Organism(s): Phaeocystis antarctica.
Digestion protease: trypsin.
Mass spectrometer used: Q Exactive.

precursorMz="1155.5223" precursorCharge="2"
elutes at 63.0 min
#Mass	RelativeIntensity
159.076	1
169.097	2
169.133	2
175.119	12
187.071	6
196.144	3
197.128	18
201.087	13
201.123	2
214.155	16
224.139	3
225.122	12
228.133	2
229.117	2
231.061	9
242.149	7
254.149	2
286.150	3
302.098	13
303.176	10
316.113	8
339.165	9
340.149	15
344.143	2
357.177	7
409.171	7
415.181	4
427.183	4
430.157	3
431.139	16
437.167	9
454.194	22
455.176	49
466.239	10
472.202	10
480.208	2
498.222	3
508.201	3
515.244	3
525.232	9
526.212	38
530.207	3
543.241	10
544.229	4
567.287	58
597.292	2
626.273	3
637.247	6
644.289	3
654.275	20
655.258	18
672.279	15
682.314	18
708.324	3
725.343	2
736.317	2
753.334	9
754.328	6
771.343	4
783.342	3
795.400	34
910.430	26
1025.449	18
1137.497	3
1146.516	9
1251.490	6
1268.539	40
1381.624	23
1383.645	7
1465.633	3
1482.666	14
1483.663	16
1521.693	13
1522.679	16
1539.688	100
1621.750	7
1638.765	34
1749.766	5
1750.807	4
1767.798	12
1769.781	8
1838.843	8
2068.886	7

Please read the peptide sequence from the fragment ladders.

Given a precursor m/z of 1155.5223 and a charge of 2+, the neutral mass equals 2309.030 Da.

y series, reading in from the C-terminus, initial value water plus a proton (19.018):
y1 175.119: +156.101 = R
y2 303.176: +128.057 = Q
y3 466.239: +163.063 = Y
y4 567.287: +101.048 = T
y5 682.314: +115.027 = D
y6 795.400: +113.086 = L/I
y7 910.430: +115.030 = D
y8 1025.449: +115.019 = D
y10 1268.539: +243.090 = a gap that may be D + Q, or E + N, or G + W (this step gives no order)
y11 1381.624: +113.085 = L/I
y12 1482.666: +101.042 = T
y13 1539.688: +57.022 = G
y14 1638.765: +99.077 = V
y15 1767.798: +129.033 = E
y16 1838.843: +71.045 = A
y18 2068.886: +230.043 = perhaps D + D
From the final y ion to the full peptide (MH+): 241.15 = a gap that may be L/I + Q (this step gives no order)

b series, read from the N-terminus, starting from a proton (1.007):
b2 242.149: +241.142 = a gap that may be L/I + Q (this step gives no order)
b3 357.177: +115.028 = D
b4 472.202: +115.025 = D
b5 543.241: +71.039 = A
b6 672.279: +129.038 = E
b7 771.343: +99.064 = V

Together the steps give [241.142]DDAEVGTL[243.090]DDLDTYQR, with each open stretch written as its mass. Read L as L or I.

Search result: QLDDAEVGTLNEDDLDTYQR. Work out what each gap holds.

241.142 = QL (calculated 241.143)
243.090 = NE (calculated 243.086)
The peptide's calculated mass is 2309.030 Da.

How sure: confident, 99%
Assigned peaks:
175.119: y(1) +R
303.176: y(2) +Q
466.239: y(3) +Y
567.287: y(4) +T
682.314: y(5) +D
795.400: y(6) +L
910.430: y(7) +D
1025.449: y(8) +D
1268.539: y(10) +NE
1381.624: y(11) +L
1482.666: y(12) +T
1539.688: y(13) +G
1638.765: y(14) +V
1767.798: y(15) +E
1838.843: y(16) +A
2068.886: y(18) +DD
242.149: b(2) +QL
357.177: b(3) +D
472.202: b(4) +D
543.241: b(5) +A
672.279: b(6) +E
771.343: b(7) +V
286.150: y(2)-NH3
1465.633: y(12)-NH3
1521.693: y(13)-H2O
1522.679: y(13)-NH3
224.139: b(2)-H2O
225.122: b(2)-NH3
339.165: b(3)-H2O
340.149: b(3)-NH3
454.194: b(4)-H2O
455.176: b(4)-NH3
525.232: b(5)-H2O
526.212: b(5)-NH3
654.275: b(6)-H2O
655.258: b(6)-NH3
753.334: b(7)-H2O
754.328: b(7)-NH3
214.155: a(2)
515.244: a(5)
644.289: a(6)
1146.516: p-H2O(2+)
159.076: internal GT
187.071: internal DA
201.087: internal AE
201.123: internal LD-CO
228.133: internal LN
229.117: internal LD
231.061: internal DD
302.098: internal DDA
316.113: internal DAE
344.143: internal LDD
415.181: internal LDDA
431.139: internal DDAE
508.201: internal DTYQ
1483.663: y(12)+i